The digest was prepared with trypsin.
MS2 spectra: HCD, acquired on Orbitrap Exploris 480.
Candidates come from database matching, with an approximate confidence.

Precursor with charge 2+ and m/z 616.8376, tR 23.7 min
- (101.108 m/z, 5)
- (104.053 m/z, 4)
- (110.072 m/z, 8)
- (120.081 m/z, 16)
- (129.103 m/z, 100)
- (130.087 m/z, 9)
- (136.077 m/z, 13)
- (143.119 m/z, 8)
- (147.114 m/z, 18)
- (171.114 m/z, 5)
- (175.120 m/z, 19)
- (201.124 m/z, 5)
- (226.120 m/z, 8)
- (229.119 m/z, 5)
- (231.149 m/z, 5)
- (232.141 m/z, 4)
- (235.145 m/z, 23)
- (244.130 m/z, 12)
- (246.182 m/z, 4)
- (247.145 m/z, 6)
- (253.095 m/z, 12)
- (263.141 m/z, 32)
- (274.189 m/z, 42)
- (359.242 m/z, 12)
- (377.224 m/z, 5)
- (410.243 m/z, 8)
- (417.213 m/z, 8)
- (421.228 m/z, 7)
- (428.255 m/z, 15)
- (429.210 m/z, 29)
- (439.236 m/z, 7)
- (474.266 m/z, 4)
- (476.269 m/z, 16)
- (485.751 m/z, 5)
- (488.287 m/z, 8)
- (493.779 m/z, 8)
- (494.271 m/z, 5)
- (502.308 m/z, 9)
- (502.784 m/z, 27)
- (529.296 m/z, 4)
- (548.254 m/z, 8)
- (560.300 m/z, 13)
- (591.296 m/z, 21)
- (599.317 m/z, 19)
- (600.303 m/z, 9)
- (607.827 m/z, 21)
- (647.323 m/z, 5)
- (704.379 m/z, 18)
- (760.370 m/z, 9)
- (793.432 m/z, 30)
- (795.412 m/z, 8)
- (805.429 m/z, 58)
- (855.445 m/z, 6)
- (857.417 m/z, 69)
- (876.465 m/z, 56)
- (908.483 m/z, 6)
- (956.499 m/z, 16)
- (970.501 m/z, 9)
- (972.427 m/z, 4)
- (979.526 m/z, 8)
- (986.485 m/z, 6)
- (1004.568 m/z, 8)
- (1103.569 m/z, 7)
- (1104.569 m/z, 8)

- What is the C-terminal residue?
  Arginine, written R.

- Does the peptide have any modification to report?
  Modifications to report: none.

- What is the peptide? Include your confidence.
  LDKATIDMLGR
Estimated probability: 0.99

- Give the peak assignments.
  {"y1": 175.120, "y2": 232.141, "y4": 476.269, "y5": 591.296, "y6": 704.379, "y7": 805.429, "y8": 876.465, "y9": 1004.568, "y9^2": 502.784, "y10^2": 560.300, "b2": 229.119, "b4": 428.255, "b5": 529.296, "y9-H2O^2": 493.779, "y9-NH3^2": 494.271, "b4-H2O": 410.243, "a2": 201.124, "parent-H2O^2": 607.827, "immonium K": 101.108, "immonium M": 104.053}
Probably mixed in: KFYPGYVMVK (2+, m/z 616.33): y1 147.114, y2 246.182, y3 377.224, b3 439.236, y7 793.432, b7 855.445, y8 956.499, b8 986.485, y9 1103.569